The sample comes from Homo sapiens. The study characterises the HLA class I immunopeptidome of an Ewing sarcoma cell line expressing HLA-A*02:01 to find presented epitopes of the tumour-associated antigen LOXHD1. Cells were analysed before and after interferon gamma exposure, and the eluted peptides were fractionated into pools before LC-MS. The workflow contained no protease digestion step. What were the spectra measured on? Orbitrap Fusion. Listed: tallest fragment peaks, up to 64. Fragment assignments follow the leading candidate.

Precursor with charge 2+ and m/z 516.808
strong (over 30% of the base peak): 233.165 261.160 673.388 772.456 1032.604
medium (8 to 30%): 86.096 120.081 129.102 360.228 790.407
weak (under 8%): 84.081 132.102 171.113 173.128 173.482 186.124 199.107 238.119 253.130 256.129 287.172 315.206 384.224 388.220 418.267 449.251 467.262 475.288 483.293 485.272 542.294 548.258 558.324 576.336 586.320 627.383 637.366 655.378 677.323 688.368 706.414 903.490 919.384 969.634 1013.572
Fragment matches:
m/z 132.10: y1
m/z 418.27: y4
m/z 475.29: y5
m/z 576.34: y6
m/z 673.39: y7
m/z 772.46: y8
m/z 261.16: b2
m/z 360.23: b3
m/z 558.32: b5
m/z 171.11: y2-H2O
m/z 655.38: y7-H2O
m/z 233.17: a2
m/z 1032.60: p
m/z 186.12: GK internal
m/z 199.11: PT internal
m/z 238.12: PTG-H2O internal
m/z 256.13: PTG internal
m/z 287.17: TGK internal
m/z 384.22: PTGK internal
m/z 388.22: TGKT internal
m/z 485.27: PTGKT internal
m/z 542.29: PTGKTG internal
m/z 84.08: Imm-K-NH3
m/z 86.10: Imm-L/I
m/z 120.08: Imm-F
Match: FIVPTGKTGL [0.99]
Matched intensity: 89%; Backbone bonds with an ion: 6 of 9; Species: Homo sapiens; Measured neutral mass: 1031.601 Da; Order not fixed by the main ion series: F1-I2, K7-G9